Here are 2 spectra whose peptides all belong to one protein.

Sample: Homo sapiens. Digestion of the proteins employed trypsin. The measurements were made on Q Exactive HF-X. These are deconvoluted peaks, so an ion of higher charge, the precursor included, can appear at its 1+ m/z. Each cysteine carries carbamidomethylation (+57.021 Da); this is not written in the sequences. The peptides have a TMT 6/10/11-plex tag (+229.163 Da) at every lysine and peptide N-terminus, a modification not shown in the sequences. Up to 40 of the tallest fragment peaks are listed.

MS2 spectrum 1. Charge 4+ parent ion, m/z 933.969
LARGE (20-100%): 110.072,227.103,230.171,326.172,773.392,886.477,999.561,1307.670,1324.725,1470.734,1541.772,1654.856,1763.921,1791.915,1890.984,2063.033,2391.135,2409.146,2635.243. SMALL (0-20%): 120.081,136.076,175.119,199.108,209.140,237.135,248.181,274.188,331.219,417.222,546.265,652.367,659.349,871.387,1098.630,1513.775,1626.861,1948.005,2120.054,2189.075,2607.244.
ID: TCAGESKDYALHVGDGSSDPEVLLNIENQR
Estimated confidence: confident, 99%
Peak identities: 110.072 Imm-H; 136.076 Imm-Y; 175.119 y1; 199.108 PE-CO internal; 209.140 HV-CO internal; 227.103 PE internal; 230.171 whole tag; 237.135 HV internal; 326.172 PEV internal; 331.219 b1; 417.222 y3; 546.265 y4; 659.349 y5; 773.392 y6; 886.477 y7; 999.561 y8; 1098.630 y9; 1307.670 b8; 1324.725 y11; 1470.734 b9; 1513.775 a10; 1541.772 b10; 1626.861 a11; 1654.856 b11; 1763.921 a12; 1791.915 b12; 1890.984 b13; 1948.005 b14; 2063.033 b15; 2120.054 b16; 2189.075 b17-H2O; 2391.135 b19-H2O; 2409.146 b19; 2607.244 a21; 2635.243 b21

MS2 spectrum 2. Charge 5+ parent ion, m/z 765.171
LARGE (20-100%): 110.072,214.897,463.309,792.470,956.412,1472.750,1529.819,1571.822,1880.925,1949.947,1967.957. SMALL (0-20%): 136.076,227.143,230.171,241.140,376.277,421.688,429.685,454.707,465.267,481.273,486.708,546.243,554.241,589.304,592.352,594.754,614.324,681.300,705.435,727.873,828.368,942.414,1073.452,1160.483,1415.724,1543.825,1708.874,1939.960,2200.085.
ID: SKYCTETSGVHGDSPYGSGTM[Oxidation]DTHSLESK
Estimated confidence: confident, 99%
Peak identities: 110.072 Imm-H; 136.076 Imm-Y; 230.171 whole tag; 376.277 y1; 463.309 y2; 465.267 y6^2; 589.304 b12^3; 592.352 y3; 614.324 b6^2; 705.435 y4; 727.873 b9-H2O^2; 792.470 y5; 1415.724 b8; 1472.750 b9; 1543.825 a10; 1571.822 b10; 1708.874 b11; 1880.925 b13; 1939.960 a14; 1949.947 b14-H2O; 1967.957 b14

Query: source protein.
Supervillin (SVIL, O95425).